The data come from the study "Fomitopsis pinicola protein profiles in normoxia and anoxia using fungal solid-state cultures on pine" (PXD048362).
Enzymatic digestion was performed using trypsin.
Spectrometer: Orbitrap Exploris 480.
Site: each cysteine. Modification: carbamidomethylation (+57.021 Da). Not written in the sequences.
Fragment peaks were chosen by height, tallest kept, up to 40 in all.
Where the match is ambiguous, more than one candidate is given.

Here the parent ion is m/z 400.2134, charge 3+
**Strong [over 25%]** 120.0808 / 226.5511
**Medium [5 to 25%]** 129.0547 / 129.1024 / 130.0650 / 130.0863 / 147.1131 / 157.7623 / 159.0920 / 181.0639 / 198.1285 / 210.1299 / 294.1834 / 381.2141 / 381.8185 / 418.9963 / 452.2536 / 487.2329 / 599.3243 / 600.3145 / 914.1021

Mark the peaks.
147.11 y1
294.18 y2
381.21 y3
452.25 y4
599.32 y5
487.23 b4
600.31 b5
129.10 y1-18
130.09 y1-17
120.08 F immonium
159.09 W immonium

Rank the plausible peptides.
- KGDWLFASFK: 99%

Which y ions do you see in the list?
y1, y2, y3, y4 and y5.